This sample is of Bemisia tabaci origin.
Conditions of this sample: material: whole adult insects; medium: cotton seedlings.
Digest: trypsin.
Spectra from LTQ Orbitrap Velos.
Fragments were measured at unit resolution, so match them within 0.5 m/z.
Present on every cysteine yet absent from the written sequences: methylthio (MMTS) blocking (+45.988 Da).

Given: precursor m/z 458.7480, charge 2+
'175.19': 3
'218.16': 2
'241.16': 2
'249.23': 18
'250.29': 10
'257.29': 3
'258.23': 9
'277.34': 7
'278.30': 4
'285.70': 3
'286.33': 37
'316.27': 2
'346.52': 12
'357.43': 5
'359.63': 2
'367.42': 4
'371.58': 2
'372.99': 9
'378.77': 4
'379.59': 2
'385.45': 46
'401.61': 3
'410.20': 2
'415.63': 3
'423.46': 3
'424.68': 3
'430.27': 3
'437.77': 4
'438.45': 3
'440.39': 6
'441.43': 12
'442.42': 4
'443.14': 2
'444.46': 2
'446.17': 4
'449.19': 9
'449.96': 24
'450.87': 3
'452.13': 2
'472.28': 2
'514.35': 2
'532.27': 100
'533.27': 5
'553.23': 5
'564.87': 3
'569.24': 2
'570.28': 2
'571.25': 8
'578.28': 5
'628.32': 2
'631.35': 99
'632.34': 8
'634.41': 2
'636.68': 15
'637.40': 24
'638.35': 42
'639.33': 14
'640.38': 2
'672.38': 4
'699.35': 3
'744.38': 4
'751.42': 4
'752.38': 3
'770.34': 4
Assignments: 218.16 (y2 +AK), 346.52 (y4 +GA), 532.27 (y5 +W), 631.35 (y6 +V), 372.99 (y7^2 +L), 286.33 (b3 +DGL), 385.45 (b4 +V), 571.25 (b5 +W), 628.32 (b6 +G), 699.35 (b7 +A), 770.34 (b8 +A), 367.42 (b4-H2O), 258.23 (a3), 449.96 (p-H2O^2), 533.27 (y5 M+1), 632.34 (y6 M+1)
Proposed sequence: DGLVWGAAK, probability 99%
PTMs: none; Formula: C42H65N11O12; Theoretical neutral mass: 915.4814 Da; Mass error: +0.0 ppm; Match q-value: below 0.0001; Source protein: Elongation factor 1-beta (BEMITA_LOCUS3988, A0A9P0A312); Position in protein: 164-172; Protein's organism: Bemisia tabaci; Measured neutral mass: 915.481 Da; Stretches of unproven order: D1-G2